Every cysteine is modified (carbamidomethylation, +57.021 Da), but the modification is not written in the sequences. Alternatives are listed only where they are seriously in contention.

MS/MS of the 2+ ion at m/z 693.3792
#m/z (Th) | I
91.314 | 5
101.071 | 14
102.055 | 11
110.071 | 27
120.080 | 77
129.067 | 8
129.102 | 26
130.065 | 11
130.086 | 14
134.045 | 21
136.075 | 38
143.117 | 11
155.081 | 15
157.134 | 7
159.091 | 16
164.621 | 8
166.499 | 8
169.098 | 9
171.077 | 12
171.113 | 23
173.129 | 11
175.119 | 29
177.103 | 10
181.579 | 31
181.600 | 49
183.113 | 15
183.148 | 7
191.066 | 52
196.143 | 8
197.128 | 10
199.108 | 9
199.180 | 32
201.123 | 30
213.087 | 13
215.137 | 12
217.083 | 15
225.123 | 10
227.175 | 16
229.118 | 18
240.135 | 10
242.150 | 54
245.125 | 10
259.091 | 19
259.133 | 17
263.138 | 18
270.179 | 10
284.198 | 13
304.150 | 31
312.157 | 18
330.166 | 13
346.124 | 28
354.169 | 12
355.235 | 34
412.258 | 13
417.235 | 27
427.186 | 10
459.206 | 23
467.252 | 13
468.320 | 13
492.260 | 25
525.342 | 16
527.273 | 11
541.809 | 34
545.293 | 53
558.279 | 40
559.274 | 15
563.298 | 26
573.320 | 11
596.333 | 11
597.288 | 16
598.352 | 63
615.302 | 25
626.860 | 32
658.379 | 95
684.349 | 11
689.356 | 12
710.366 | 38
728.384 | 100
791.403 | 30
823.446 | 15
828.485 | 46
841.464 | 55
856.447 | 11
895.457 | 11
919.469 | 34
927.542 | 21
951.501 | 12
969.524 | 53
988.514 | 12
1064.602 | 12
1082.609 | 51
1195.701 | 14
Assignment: AELDSLVLQLLGD
How sure: 90%
Other contenders: AELDSVLLQLLGD 5%
Modified residues: none | Monoisotopic mass: 1384.7450 Da | Precursor mass error: -0.8 ppm | Matched intensity: 33% | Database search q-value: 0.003 | From protein: Vacuolar ATPase assembly protein VMA22 (VMA22, Q96NT0) | Location: 8-20 | Organism: Homo sapiens | Termini: one end was not made by the enzyme | Residues whose order the peaks leave open: A1-V7
Peak assignments for the leading candidate:
101.071 Imm-Q
102.055 Imm-E
134.045 y1
191.066 y2
284.198 LLG internal
304.150 y3
355.235 LQL internal
412.258 QLLG internal
417.235 y4
468.320 LQLL internal
545.293 y5
658.379 y6
710.366 b7-H2O
728.384 b7
841.464 b8
969.524 b9
1064.602 b10-H2O
1082.609 b10
1195.701 b11

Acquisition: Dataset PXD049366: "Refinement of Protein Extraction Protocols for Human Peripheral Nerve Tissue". The sample was prepared from Homo sapiens. Sample conditions: material: sural nerve tissue, fresh frozen; extract: RIPA buffer then 8 M urea, Bullet Blender; dose: 4700 µg tissue. The digest was prepared with trypsin. Acquired on Orbitrap Eclipse with HCD.